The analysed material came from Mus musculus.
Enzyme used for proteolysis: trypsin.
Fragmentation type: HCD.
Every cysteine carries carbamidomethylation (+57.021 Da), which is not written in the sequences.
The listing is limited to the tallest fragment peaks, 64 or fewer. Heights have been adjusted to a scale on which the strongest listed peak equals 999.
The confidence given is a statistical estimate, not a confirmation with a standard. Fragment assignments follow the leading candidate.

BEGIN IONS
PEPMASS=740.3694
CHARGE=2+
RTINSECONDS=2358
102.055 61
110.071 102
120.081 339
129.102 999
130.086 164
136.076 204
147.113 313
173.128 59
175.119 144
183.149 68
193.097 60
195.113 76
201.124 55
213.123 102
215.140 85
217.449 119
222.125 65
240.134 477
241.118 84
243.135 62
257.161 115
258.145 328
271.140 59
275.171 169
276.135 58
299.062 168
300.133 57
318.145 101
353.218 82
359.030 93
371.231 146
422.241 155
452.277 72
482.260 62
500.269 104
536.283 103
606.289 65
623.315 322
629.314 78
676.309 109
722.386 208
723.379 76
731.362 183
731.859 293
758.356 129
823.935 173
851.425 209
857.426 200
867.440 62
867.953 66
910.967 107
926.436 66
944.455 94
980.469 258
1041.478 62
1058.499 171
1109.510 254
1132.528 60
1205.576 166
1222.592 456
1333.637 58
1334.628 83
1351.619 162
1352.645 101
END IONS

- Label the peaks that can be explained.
  147.113 [y1], 275.171 [y2], 422.241 [y3], 536.283 [y4], 623.315 [y5], 722.386 [y6], 851.425 [y7], 980.469 [y8], 1109.510 [y9], 1222.592 [y10], 258.145 [b2], 371.231 [b3], 500.269 [b4], 629.314 [b5], 758.356 [b6], 857.426 [b7], 944.455 [b8], 1058.499 [b9], 1205.576 [b10], 1333.637 [b11], 129.102 [y1-H2O], 130.086 [y1-NH3], 257.161 [y2-H2O], 606.289 [y5-NH3], 240.134 [b2-H2O], 241.118 [b2-NH3], 353.218 [b3-H2O], 482.260 [b4-H2O], 926.436 [b8-H2O], 1041.478 [b9-NH3], 731.362 [precursor-H2O^2+], 731.859 [precursor-NH3^2+], 215.140 [EL-CO internal], 243.135 [EL internal], 276.135 [FQ internal], 102.055 [immonium E], 120.081 [immonium F]

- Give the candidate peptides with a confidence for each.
  KELEEEVSNFQK
Conf.: 99%
Could also be: none

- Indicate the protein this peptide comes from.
  Septin-11 (Septin11, Q8C1B7), residues 386 to 397.

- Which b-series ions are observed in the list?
  b2, b3, b4, b5, b6, b7, b8, b9, b10 and b11.